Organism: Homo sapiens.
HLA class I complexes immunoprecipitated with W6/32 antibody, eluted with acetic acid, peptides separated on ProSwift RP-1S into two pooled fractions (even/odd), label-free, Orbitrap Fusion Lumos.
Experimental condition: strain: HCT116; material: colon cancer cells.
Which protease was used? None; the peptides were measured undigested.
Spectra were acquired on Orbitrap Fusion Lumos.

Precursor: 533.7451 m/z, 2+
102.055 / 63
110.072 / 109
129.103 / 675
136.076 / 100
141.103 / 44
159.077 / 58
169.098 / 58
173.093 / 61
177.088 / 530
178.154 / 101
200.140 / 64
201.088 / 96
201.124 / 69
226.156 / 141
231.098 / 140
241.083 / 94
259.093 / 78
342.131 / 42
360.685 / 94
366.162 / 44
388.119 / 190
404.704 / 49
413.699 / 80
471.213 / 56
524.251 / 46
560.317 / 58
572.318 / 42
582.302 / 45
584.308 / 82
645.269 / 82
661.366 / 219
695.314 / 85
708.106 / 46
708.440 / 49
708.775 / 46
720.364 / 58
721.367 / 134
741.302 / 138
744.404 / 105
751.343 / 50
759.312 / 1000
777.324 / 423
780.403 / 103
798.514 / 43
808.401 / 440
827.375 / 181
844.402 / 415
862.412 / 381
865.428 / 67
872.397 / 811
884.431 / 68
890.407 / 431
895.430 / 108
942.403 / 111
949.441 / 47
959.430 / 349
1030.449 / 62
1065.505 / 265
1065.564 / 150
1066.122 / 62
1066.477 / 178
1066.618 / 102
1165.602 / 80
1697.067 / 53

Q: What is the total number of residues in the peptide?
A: The peptide has 9 residues.

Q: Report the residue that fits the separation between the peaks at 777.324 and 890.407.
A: The gap amounts to 113.083; the matching residue is leucine or isoleucine (L/I) at residue mass 113.084.

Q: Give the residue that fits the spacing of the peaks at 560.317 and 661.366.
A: Measured gap 101.049 versus residue mass 101.048: a match to threonine (T).

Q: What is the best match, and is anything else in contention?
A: EEM[+15.9949]TRNISA (0.99)

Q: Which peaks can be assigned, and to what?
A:
- a1, 102.055
- y2-H2O, 159.077
- y2, 177.088
- internal IS, 201.124
- a2, 231.098
- b2-H2O, 241.083
- b2, 259.093
- b3-CH4SO, 342.131
- b3-H2O, 388.119
- y7++, 404.704
- y5, 560.317
- b5-H2O, 645.269
- y6, 661.366
- y7-CH4SO, 744.404
- b6-H2O, 759.312
- b6, 777.324
- y7, 808.401
- a7, 862.412
- b7-H2O, 872.397
- b7, 890.407
- b8-H2O, 959.430

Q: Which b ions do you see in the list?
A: b2, b6 and b7.

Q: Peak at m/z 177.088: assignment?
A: For m/z 177.088, the assignment is y2: the last 2 residues (SA), charge 1+.